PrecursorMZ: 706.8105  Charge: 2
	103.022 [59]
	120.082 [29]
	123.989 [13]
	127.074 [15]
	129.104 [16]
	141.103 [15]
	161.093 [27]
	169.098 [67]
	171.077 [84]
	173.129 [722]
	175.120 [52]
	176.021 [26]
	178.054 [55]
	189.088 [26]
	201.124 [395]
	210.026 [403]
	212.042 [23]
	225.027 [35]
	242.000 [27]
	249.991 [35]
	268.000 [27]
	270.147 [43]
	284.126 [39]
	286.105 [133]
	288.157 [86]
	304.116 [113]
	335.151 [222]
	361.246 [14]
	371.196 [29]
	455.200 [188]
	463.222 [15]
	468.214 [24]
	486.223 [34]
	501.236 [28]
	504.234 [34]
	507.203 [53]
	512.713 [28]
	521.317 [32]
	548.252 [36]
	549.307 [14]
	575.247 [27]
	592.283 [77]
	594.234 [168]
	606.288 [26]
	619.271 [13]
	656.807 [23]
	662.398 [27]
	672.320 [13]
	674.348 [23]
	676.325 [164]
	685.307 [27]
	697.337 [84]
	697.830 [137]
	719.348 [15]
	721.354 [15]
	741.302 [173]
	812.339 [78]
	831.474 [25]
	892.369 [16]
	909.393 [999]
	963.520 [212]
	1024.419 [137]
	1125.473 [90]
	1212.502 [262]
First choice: SISTDPAFSGDC[Carbamidomethyl]R
Estimated confidence: 0.99
Mods: carbamidomethylation on C12
Mass error: +1.9 ppm
Intensity explained: 71%
Bonds covered: 10 of 12
Order not fixed by the main ion series: S1-I2, G10-D11
Labelled peaks: 909.393 (y8), 173.129 (a2), 201.124 (b2), 1212.502 (y11), 335.151 (y2), 455.200 (y8 2+), 741.302 (y6), 594.234 (y5), 1024.419 (y9), 286.105 (int STD-H2O), 304.116 (int STD), 1125.473 (y10), 288.157 (b3), 171.077 (int ST-H2O), 812.339 (y7), 169.098 (int PA), 507.203 (y4), 175.120 (y1), 270.147 (b3-H2O), 284.126 (int DPA), 504.234 (b5), 486.223 (b5-H2O), 371.196 (b4-H2O), 120.082 (F immonium), 512.713 (y9 2+), 575.247 (int PAFSGD), 161.093 (int ST-CO), 189.088 (int ST), 892.369 (y8-NH3), 141.103 (int PA-CO), 672.320 (b7)

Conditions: Proteins were proteolysed with trypsin. MS used: Q Exactive.